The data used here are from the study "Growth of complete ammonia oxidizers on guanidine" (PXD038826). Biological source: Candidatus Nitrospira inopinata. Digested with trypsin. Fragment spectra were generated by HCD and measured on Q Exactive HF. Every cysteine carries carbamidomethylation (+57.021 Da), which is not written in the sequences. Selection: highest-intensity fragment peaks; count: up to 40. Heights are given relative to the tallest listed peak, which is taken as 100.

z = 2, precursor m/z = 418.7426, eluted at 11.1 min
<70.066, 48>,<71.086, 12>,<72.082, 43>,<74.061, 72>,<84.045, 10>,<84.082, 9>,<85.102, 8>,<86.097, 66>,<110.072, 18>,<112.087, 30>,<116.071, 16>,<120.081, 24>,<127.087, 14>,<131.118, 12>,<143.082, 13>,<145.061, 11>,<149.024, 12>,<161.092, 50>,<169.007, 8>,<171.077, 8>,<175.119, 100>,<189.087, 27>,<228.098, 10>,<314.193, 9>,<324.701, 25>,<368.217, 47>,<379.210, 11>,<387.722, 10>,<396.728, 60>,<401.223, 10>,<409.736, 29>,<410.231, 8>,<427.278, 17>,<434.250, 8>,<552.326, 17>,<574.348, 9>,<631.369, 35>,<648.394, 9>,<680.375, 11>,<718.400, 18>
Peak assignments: 74.06: a1 | 86.10: imm. L/I | 112.09: imm. R-NH3 | 120.08: imm. F | 145.06: internal-SG | 161.09: a2 | 171.08: b2-H2O | 175.12: y1 | 189.09: b2 | 228.10: b3-H2O | 314.19: y2-NH3 | 324.70: y5^2 | 368.22: y6^2 | 409.74: precursor-H2O^2 | 410.23: precursor-NH3^2 | 427.28: y3-NH3 | 574.35: y4-NH3 | 631.37: y5-NH3 | 648.39: y5 | 718.40: y6-NH3
Interpretation: TSGFIRR
Posterior probability: 95%
Formula: C36H61N13O10 | Calculated monoisotopic mass: 835.4664 Da | Mass error: +5.0 ppm | Matched intensity: 63% | Backbone bonds with an ion: 3 of 6 | Neutral mass: 835.471 Da | Residues the ladder does not order: G3-R6